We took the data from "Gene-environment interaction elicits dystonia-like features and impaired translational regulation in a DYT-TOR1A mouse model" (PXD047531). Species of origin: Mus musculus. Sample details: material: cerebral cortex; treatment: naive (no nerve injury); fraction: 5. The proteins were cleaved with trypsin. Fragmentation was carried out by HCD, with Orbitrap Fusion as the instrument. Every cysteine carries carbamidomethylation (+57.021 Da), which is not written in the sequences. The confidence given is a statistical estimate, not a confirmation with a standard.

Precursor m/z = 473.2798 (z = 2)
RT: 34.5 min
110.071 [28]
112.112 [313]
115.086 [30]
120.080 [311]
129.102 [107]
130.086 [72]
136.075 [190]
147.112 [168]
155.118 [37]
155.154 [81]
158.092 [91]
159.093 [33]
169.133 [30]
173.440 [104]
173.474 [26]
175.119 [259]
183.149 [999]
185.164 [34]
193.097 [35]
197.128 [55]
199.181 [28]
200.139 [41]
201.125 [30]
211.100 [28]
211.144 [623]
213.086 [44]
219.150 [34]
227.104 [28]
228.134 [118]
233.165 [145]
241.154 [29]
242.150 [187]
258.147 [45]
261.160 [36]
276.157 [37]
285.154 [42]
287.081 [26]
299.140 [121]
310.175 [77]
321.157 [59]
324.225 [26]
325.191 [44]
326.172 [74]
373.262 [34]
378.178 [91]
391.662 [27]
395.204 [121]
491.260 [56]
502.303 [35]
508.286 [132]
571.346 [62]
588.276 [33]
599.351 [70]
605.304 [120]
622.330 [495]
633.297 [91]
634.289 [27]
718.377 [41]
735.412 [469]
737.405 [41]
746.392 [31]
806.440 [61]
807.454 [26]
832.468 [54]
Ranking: {"(+26)-LAINLGYR": "80%"}
Measured neutral mass: 944.545 Da
Peak labels: 112.112 [a1] | 136.075 [immonium Y] | 158.092 [y1-NH3] | 175.119 [y1] | 183.149 [a2] | 200.139 [internal IN-CO] | 211.144 [b2] | 228.134 [internal IN] | 285.154 [internal NLG] | 321.157 [y2-NH3] | 324.225 [b3] | 378.178 [y3-NH3] | 395.204 [y3] | 491.260 [y4-NH3] | 508.286 [y4] | 605.304 [y5-NH3] | 622.330 [y5] | 718.377 [y6-NH3] | 735.412 [y6] | 806.440 [y7]